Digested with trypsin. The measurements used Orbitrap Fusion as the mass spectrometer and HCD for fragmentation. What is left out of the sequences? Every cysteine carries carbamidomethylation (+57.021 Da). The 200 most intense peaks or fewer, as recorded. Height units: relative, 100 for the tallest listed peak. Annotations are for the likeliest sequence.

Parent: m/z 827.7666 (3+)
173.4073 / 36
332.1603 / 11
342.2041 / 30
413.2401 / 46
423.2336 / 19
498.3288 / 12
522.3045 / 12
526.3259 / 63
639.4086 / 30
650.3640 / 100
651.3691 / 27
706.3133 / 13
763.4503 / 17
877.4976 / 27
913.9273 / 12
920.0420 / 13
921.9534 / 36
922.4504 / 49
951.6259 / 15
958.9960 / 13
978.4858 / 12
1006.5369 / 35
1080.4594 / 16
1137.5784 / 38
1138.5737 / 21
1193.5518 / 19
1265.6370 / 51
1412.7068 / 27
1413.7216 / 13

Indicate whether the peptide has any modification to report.
Nope.

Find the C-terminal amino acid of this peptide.
R (arginine).

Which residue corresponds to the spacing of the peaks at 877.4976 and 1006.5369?
Gap of 129.0393 observed, consistent with residue mass 129.0426 for glutamate (E).

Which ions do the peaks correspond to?
  342.2041 b3
  413.2401 DLLA internal
  423.2336 y3
  498.3288 a5
  522.3045 y4
  526.3259 b5
  639.4086 b6
  650.3640 y6
  651.3691 y6 isotope
  763.4503 y7
  877.4976 y8
  921.9534 y17++
  922.4504 y17++ isotope
  978.4858 y18++
  1006.5369 y9
  1137.5784 y10
  1138.5737 y10 isotope
  1265.6370 y12
  1412.7068 y13
  1413.7216 y13 isotope

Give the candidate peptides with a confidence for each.
1. LDLLAIPDFAFGAMENLGAVTFR (98%)

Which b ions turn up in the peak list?
b3, b5 and b6.